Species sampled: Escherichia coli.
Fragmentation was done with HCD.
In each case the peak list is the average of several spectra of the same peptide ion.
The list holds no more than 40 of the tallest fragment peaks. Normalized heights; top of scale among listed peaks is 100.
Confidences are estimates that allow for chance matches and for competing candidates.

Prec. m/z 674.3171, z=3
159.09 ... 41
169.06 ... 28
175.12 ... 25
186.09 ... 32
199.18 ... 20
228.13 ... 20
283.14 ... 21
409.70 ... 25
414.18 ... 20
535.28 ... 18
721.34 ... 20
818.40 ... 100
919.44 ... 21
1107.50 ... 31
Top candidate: GQWEAAASIGMTPWQTMR
Confidence in the match: fairly confident, 90%
Modified residues: none
Formula: C88H133N25O26S2
Calculated mass: 2019.9295 Da
Matched intensity: 76%
Protein: L-cystine transport system permease protein TcyL (tcyL, P0AFT2)
Residues: 117-134
Order taken from the database: G1-Q2, W3-I9, G10-M11, W14-M17
Annotated peaks:
159.09 imm W
169.06 b2-NH3
175.12 y1
186.09 b2
409.70 y6 2+
721.34 y5
818.40 y6
919.44 y7
1107.50 y9